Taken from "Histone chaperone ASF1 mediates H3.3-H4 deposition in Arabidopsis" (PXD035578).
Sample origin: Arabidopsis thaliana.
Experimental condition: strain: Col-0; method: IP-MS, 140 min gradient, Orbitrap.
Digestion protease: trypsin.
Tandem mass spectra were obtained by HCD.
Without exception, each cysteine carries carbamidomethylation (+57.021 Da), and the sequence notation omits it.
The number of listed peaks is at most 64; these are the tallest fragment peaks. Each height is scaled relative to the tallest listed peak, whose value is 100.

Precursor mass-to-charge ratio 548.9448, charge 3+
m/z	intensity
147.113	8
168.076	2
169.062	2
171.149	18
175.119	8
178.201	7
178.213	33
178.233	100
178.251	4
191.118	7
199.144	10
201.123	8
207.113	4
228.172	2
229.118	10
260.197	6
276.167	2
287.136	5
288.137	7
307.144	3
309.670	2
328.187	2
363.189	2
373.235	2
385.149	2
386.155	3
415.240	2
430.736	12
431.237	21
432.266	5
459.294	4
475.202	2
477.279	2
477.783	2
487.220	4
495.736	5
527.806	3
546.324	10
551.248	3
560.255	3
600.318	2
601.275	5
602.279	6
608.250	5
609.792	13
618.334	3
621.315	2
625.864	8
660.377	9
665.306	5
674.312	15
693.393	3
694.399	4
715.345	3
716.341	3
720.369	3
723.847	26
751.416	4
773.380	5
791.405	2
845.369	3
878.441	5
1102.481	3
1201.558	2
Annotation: [(175.119, "y1 +R"), (432.266, "y3 +TR"), (618.334, "y5 +AD"), (309.670, "y5²⁺"), (495.736, "y8²⁺ +QED"), (560.255, "y9²⁺ +E"), (609.792, "y10²⁺ +V"), (674.312, "y11²⁺ +E"), (723.847, "y12²⁺ +V"), (773.380, "y13²⁺ +V"), (199.144, "b2 +VV"), (415.240, "y3-NH3"), (600.318, "y5-H2O"), (715.345, "y6-H2O"), (716.341, "y6-NH3"), (845.369, "y7-NH3"), (487.220, "y8-NH3²⁺"), (1102.481, "y9-NH3"), (551.248, "y9-H2O²⁺"), (1201.558, "y10-NH3"), (601.275, "y10-NH3²⁺"), (665.306, "y11-H2O²⁺"), (171.149, "a2"), (328.187, "int(VVE)")]
Call: VVVEVEQEDADTRR (confidence 99%)
Modifications: none
Monoisotopic mass: 1643.8115 Da
Error: +0.7 ppm
Bonds covered: 9 of 13
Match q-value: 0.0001
Observed mass: 1643.813 Da